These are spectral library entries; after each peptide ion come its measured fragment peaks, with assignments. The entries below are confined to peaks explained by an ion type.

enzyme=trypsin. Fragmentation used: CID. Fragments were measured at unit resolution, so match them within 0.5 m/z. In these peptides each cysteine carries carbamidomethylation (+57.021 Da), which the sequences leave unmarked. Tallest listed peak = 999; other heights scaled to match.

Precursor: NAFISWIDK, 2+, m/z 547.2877
158.11 91 a2
186.00 212 b2
333.09 795 b3
446.15 437 b4
447.18 91 b4 13C
454.78 121 y7^2
490.31 125 y8^2
533.14 140 b5
537.93 456 parent-18^2
561.27 119 y4
648.19 780 y5
649.23 275 y5 13C
761.29 999 y6
762.25 511 y6 13C
908.39 803 y7
909.39 558 y7 13C
Confidence: 0.99

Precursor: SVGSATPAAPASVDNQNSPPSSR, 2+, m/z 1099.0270
503.23 73 b6
543.28 594 y5
544.22 174 y5 13C
630.25 160 y6
724.36 359 b9-18
725.36 102 b9-18 13C
742.25 223 b9
743.28 128 b9 13C
848.02 991 y17^2
872.41 119 y8
898.41 202 y18^2
977.45 176 y20^2
986.43 109 y9
1090.15 103 parent-18^2
1200.53 83 y11
1287.53 213 y12
1325.69 261 b15
1326.62 83 b15 13C
1455.57 999 y14
1456.56 822 y14 13C
1526.62 232 y15
1527.57 158 y15 13C
1636.66 89 b18-18
1654.67 90 b18
1694.70 324 y17
1695.73 295 y17 13C
Confidence: 0.99